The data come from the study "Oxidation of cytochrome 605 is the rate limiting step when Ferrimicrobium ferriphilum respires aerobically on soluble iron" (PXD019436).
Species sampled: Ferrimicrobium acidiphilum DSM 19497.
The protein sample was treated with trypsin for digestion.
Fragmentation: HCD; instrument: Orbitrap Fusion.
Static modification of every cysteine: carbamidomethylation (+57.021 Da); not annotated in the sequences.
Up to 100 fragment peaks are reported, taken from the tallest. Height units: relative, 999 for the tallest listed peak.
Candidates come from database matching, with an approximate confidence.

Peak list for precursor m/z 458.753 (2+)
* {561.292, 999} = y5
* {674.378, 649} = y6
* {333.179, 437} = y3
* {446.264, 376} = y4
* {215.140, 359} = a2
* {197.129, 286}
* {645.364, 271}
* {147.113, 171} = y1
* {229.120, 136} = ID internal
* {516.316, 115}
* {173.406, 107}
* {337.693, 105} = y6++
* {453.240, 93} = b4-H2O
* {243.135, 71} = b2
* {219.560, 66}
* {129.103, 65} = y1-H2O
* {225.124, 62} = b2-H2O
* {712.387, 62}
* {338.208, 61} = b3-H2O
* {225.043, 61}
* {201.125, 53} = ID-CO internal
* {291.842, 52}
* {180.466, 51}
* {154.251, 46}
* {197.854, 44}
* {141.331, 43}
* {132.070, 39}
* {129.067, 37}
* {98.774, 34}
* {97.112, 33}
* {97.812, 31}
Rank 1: ELIDIGEK
Probability correct: 0.99
Intensity explained: 73%; Bond coverage: 5 of 7; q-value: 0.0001; Residues the ladder does not order: E1-L2, G6-E7